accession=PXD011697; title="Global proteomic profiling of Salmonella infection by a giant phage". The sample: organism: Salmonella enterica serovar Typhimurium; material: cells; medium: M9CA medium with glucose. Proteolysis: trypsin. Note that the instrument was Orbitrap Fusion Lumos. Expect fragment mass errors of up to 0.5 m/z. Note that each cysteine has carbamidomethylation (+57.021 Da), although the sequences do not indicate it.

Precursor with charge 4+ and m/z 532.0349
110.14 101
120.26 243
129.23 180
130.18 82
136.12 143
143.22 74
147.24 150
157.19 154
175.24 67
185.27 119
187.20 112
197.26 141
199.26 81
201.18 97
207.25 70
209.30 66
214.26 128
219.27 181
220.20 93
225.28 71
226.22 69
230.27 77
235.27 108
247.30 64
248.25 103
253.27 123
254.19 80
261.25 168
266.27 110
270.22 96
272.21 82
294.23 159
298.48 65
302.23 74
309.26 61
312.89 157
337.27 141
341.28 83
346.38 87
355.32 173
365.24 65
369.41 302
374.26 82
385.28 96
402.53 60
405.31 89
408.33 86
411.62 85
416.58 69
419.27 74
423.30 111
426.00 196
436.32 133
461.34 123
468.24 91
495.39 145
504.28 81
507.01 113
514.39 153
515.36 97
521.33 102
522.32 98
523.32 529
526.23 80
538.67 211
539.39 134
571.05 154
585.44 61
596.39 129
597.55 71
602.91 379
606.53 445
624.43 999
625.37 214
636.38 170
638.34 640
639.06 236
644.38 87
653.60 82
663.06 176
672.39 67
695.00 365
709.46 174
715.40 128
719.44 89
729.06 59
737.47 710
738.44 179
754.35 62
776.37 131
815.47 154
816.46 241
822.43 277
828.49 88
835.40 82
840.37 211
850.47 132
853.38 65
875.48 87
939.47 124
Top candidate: LRPGAELLAGAHVGNFVEM[Oxidation]K
Estimated confidence: 99%
Other possibilities: none close
Calculated mass: 2124.1150 Da; Error: -2.1 ppm
Ion assignments:
mz,ion
110.14,immonium H
120.26,immonium F
147.24,y1
248.25,b5++
270.22,b2
294.23,y2
312.89,b6++
369.41,b7++
402.53,y11+++
423.30,y3
426.00,b8++ or y12+++
495.39,b5
602.91,y11++
606.53,b6-H2O
624.43,b6
625.37,b6 isotope
638.34,y12++
695.00,y13++
719.44,b7-H2O
729.06,b15++
737.47,b7
738.44,b7 isotope
840.37,y7
850.47,b8
939.47,y8